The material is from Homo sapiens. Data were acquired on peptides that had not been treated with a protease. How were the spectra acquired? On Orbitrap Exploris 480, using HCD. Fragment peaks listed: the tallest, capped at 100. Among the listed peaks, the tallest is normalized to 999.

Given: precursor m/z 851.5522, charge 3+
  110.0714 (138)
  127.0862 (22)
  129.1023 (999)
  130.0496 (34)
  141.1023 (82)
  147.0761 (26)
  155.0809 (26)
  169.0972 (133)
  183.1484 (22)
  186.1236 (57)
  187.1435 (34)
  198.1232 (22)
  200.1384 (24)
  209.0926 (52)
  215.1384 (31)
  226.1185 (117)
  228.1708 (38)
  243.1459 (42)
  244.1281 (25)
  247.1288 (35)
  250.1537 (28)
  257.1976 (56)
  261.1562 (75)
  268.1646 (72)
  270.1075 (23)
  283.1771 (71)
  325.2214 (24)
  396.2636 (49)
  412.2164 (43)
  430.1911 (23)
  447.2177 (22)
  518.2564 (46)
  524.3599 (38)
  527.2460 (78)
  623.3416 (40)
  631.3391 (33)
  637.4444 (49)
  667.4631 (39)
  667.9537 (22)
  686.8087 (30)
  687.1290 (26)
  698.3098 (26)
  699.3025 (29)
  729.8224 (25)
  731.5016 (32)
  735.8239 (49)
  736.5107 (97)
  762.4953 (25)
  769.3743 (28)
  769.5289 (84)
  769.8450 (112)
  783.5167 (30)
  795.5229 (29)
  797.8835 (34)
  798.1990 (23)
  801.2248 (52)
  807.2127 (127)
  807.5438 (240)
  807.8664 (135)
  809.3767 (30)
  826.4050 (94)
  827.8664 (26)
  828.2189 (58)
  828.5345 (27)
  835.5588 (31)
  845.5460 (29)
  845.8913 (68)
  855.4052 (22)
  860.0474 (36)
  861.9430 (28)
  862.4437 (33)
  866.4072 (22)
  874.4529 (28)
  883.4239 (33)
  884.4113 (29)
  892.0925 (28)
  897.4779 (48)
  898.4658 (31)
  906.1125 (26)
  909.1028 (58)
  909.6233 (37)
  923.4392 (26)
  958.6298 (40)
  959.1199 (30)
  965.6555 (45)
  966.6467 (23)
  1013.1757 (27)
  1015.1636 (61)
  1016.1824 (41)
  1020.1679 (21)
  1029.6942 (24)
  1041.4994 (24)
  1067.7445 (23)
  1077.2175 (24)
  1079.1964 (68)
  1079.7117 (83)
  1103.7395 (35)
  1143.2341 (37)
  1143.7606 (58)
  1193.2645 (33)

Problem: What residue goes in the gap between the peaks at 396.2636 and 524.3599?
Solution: The gap is 128.0963, which matches lysine (K), residue mass 128.0950.

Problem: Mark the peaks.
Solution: 247.1288 (y2 +LD); 623.3416 (y5 +KFT); 1015.1636 (y18^2); 1079.1964 (y19^2 +K); 1143.2341 (y20^2 +K); 762.4953 (y20^3); 795.5229 (y21^3 +V); 827.8664 (y22^3 +P); 169.0972 (b2 +AP); 268.1646 (b3 +V); 396.2636 (b4 +K); 524.3599 (b5 +K); 637.4444 (b6 +L); 736.5107 (b7 +V); 667.4631 (b13^2); 731.5016 (b14^2 +K); 909.1028 (b17^2 +KQV); 965.6555 (b18^2 +L); 1029.6942 (b19^2 +K); 250.1537 (b3-H2O); 141.1023 (a2); 845.5460 (parent-H2O^3); 845.8913 (parent-NH3^3)

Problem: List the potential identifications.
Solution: APVKKLVVKGGKKKKQVLKFTLD
Match probability: 0.99